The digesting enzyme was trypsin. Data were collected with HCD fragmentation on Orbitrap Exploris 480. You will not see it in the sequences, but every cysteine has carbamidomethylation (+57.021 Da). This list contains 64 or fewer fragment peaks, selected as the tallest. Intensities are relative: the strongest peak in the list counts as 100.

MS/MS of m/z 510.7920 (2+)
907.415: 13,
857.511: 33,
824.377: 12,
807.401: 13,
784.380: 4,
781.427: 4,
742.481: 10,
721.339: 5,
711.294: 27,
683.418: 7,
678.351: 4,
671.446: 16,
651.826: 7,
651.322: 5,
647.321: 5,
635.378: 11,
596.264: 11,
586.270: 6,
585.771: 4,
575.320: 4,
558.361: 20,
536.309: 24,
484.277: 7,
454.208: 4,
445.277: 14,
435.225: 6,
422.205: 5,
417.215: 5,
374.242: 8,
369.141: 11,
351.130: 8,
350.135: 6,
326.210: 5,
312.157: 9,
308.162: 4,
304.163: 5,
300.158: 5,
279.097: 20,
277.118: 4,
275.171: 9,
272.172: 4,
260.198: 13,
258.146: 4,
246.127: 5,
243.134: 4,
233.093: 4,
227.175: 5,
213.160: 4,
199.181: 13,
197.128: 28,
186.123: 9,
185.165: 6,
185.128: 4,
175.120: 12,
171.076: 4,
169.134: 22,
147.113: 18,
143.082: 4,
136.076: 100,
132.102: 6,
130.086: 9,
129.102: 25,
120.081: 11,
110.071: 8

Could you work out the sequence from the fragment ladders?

Since the precursor at m/z 510.7920 has charge 2+, its neutral mass is 1019.569 Da.

Take water plus a proton (19.018) as the start and read the y series from the C-terminus:
y1 147.113: +128.095 = K
y2 275.171: +128.058 = Q
y3 374.242: +99.071 = V
y4 445.277: +71.035 = A
y5 558.361: +113.084 = L/I
y6 671.446: +113.085 = L/I
y7 742.481: +71.035 = A
y8 857.511: +115.030 = maybe D
Beyond the last y ion, up to the whole peptide (MH+): 163.07 = Y

b fragments, read from the N-terminus, starting with one proton (1.007):
b2 279.097: +278.090 = a gap (could be D + Y, or F + M, or M + M(+15.99), in either order)
b3 350.135: +71.038 = A

The steps fix Y[115.030]ALLAVQK, where a mass stands for residues that they leave open. L stands for leucine or isoleucine, which have the same mass.

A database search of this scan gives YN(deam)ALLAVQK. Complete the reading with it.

Gap 115.030 -> N(deam) (115.027)
Peptide mass: 1019.565 Da (calculated).

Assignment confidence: 0.99
Ions assigned: 147.113: y1, 275.171: y2, 374.242: y3, 445.277: y4, 558.361: y5, 671.446: y6, 742.481: y7, 857.511: y8, 279.097: b2, 350.135: b3, 129.102: y1-H2O, 130.086: y1-NH3, 258.146: y2-NH3, 300.158: int(N(deam)AL), 136.076: imm Y